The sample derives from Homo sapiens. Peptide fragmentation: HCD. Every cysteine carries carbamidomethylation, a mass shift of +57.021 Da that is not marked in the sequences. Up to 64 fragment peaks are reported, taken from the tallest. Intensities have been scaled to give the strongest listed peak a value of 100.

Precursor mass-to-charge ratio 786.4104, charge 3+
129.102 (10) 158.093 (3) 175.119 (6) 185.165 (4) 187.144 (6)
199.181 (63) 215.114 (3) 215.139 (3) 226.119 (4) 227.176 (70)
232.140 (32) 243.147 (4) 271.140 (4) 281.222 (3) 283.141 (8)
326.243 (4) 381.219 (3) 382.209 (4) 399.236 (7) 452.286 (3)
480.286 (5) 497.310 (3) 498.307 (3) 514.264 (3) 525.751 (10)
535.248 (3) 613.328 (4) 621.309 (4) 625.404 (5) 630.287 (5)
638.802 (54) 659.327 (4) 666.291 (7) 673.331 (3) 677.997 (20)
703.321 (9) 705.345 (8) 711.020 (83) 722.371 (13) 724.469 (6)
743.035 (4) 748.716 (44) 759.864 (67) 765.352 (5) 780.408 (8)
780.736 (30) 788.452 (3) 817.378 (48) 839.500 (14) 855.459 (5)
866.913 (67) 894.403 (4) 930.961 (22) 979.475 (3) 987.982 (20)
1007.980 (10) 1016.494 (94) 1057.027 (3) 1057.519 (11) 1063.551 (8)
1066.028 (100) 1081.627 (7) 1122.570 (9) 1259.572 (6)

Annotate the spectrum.
- 158.093: y1-NH3
- 175.119: y1
- 199.181: a2
- 215.114: y2-NH3
- 227.176: b2
- 232.140: y2
- 243.147: internal NK
- 271.140: internal VGN
- 326.243: b3
- 399.236: internal VGNK
- 480.286: b5-NH3
- 497.310: b5
- 514.264: internal EREV
- 525.751: y9++
- 535.248: y5
- 625.404: b6
- 630.287: y11-NH3++
- 638.802: y11++
- 666.291: y6
- 677.997: y18+++
- 703.321: y12++
- 711.020: y19+++
- 724.469: b7
- 748.716: y20+++
- 759.864: y13++
- 765.352: y7
- 780.408: p-H2O+++
- 780.736: p-NH3+++
- 817.378: y14++
- 839.500: b8
- 866.913: y15++
- 894.403: y8
- 930.961: y16++
- 979.475: y17-NH3++
- 987.982: y17++
- 1007.980: y18-NH3++
- 1016.494: y18++
- 1057.027: y19-H2O++
- 1057.519: y19-NH3++
- 1063.551: b19++
- 1066.028: y19++
- 1081.627: b10
- 1122.570: y20++
- 1259.572: y11-NH3

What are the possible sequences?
{"ILVGNKVDLEPEREVMSSEGR": 0.99}